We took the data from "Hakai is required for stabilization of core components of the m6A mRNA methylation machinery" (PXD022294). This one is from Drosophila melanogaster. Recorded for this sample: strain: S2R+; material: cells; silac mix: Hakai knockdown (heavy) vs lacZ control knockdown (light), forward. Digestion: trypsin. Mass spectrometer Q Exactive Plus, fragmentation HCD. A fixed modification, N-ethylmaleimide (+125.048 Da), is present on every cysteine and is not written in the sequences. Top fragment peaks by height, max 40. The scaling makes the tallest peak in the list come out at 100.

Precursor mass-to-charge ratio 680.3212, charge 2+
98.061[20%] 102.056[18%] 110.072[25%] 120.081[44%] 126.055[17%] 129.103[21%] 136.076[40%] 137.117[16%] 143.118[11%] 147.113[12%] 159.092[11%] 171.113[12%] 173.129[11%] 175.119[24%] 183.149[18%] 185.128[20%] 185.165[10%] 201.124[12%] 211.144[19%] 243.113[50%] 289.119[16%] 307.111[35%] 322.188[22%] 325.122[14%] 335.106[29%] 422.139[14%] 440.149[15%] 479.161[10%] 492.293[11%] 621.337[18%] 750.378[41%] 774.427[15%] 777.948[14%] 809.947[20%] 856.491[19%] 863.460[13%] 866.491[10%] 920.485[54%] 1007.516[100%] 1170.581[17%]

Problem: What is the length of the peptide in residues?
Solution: 11 residues in total.

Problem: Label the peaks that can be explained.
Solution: 1007.516: y9, 920.485: y8, 120.081: immonium F, 750.378: y6, 136.076: immonium Y, 335.106: b2-H2O, 175.119: y1, 322.188: y2, 621.337: y5, 102.056: immonium E, 1170.581: y10, 289.119: b2-CH4SO, 440.149: b3, 422.139: b3-H2O, 325.122: a2, 863.460: y7, 171.113: internal-GL, 492.293: y4, 143.118: internal-GL-CO, 479.161: b4-H2O

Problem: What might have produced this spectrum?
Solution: (+42.01)-M(+15.99)YSGLEEAVFR - strong

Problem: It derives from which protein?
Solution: T-complex protein 1 subunit theta (CCT8, Q7K3J0), residues 21 to 31.

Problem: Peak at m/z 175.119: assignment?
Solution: m/z 175.119 = y1; the last residue (R), charge 1+.